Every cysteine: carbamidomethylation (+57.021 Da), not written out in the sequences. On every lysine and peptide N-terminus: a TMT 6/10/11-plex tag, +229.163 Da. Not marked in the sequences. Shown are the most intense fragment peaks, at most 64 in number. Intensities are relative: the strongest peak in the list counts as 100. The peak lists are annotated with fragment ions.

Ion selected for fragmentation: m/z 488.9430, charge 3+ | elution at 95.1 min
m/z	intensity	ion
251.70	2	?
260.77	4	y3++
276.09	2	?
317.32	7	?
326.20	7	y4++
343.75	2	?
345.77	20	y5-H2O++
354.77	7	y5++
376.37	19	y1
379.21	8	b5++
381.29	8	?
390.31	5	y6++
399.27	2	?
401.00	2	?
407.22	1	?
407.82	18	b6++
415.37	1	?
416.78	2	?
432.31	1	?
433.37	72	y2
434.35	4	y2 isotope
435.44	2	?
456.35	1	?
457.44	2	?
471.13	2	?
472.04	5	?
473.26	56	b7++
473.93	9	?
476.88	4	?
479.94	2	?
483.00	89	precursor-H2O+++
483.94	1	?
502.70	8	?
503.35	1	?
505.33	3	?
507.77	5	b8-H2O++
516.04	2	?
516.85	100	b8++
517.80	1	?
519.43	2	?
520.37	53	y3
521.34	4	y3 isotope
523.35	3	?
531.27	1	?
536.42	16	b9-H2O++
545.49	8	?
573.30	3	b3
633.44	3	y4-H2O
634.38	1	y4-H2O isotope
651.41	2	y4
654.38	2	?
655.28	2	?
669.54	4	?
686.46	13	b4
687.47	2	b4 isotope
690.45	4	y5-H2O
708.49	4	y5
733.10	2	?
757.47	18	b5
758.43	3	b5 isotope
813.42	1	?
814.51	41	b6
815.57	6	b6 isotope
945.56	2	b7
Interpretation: EDVLAGMSGK
Match confidence: 0.99
Molecular formula: C57[13C]8H111N13[15N]2O20S | Precursor error: +0.8 ppm | Matched intensity: 85% | Protein: DNA topoisomerase 2-beta (TOP2B, Q02880) | Residues: 1205-1214 | Taxon: Homo sapiens | Precursor neutral mass: 1463.807 Da | Order taken from the database: E1-V3

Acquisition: Source species: Homo sapiens. Recorded for this sample: run type: fraction series; strain: Jurkat; material: cells; health: T-cell acute lymphoblastic leukemia cell line; time: 4 hours; tmt channels: vehicle (DMSO) x3, ALV1 1 µM, ALV2 1 µM; fraction: 20. The proteins had been digested by trypsin. Fragmentation was carried out by CID, with Orbitrap Fusion Lumos as the instrument. The fragment scans are low resolution (about ±0.5 m/z).